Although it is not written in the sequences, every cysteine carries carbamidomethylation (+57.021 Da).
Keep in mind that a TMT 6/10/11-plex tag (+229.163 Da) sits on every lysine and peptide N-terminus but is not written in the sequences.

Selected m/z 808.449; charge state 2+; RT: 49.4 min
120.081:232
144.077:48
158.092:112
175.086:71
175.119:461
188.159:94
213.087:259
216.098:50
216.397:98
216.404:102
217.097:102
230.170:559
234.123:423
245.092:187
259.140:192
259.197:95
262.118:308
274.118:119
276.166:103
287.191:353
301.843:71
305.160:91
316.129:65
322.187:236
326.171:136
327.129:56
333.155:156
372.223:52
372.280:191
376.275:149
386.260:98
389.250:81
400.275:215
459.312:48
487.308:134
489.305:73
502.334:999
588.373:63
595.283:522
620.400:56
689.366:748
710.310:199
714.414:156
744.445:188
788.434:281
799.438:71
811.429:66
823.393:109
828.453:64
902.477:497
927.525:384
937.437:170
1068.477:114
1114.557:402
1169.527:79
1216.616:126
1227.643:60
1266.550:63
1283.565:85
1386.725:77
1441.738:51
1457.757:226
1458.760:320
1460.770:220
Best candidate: GLSSDVNPDIITR (firm)
Chemical formula: C66[13C]4H119N18[15N]O24
Calculated mass: 1614.8780 Da
Explained intensity: 56%
Cleavages seen: 10 of 12
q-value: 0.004
Protein: Hemocyanin type 1 (A0A7R6RYX0)
Specificity: one end was not made by the enzyme
Order taken from the database: S4-D5, P8-D9
Ion assignments: 158.092 -> y1-NH3, 175.119 -> y1, 213.087 -> int. PD, 230.170 -> cleaved tag, 259.140 -> y2-NH3, 259.197 -> a1, 276.166 -> y2, 287.191 -> b1, 326.171 -> int. PDI, 327.129 -> int. NPD, 372.223 -> y3-NH3, 372.280 -> a2, 389.250 -> y3, 400.275 -> b2, 459.312 -> a3, 487.308 -> b3, 502.334 -> y4, 689.366 -> b5, 714.414 -> y6, 788.434 -> b6, 799.438 -> parent-H2O++, 811.429 -> y7-NH3, 828.453 -> y7, 902.477 -> b7, 927.525 -> y8, 1114.557 -> b9, 1216.616 -> y11, 1227.643 -> b10

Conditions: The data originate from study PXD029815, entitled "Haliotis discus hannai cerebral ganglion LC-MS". Origin (species): Haliotis discus hannai. Sample details: run type: fraction series; material: cerebral ganglion; time of day: 00:00 (group D) and 12:00 (group L) mixed in TMT set. The peptides come from proteins digested with trypsin. These are HCD spectra acquired on LTQ FT.